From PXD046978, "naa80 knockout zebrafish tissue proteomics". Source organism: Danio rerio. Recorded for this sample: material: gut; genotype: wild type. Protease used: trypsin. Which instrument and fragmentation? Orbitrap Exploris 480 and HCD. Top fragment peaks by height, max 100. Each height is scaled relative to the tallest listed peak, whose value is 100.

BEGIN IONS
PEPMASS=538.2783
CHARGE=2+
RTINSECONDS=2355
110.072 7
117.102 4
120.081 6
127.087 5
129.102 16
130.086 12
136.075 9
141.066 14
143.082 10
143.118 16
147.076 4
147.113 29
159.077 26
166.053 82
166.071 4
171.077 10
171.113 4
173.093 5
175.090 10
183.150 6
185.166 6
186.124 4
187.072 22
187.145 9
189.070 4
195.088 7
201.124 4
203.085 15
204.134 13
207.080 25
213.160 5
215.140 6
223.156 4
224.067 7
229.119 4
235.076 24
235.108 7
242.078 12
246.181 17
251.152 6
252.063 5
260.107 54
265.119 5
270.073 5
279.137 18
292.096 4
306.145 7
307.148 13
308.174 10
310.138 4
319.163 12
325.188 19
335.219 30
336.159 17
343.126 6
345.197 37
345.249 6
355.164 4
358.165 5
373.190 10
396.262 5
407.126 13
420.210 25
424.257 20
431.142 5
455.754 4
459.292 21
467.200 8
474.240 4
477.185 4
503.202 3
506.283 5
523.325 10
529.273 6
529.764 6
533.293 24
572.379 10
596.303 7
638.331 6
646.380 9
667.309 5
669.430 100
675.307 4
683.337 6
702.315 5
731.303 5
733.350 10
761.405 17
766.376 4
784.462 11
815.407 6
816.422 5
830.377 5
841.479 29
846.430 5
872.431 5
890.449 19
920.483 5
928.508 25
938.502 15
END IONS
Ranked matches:
1) M(+15.99)SGDPINVVK (very strong, 99%)
Mods: oxidation on M1
Theoretical neutral mass: 1074.5379 Da
Error: +3.8 ppm
Intensity explained: 38%
Backbone bonds with an ion: 9 of 9
Protein: Microsomal triglyceride transfer protein large subunit (mttp, A0A0R4IVV0)
Position in protein: 718-727
Organism: Danio rerio
Precursor neutral mass: 1074.542 Da
Residues the ladder does not order: none
Matched peaks:
y1-H2O: 129.10
y1-NH3: 130.09
y1: 147.11
b2-CH4SO: 171.08
a2: 207.08
b2: 235.08
y2: 246.18
b3: 292.10
int. PIN: 325.19
y6++: 335.22
b4-CH4SO: 343.13
y3: 345.25
b4: 407.13
int. PINV: 424.26
y9-H2O++: 455.75
y4: 459.29
int. PINVV: 523.33
precursor-H2O++: 529.27
precursor-NH3++: 529.76
y5: 572.38
b7-CH4SO: 667.31
y6: 669.43
b7: 731.30
b8-CH4SO: 766.38
y7: 784.46
b8: 830.38
y8: 841.48
y9: 928.51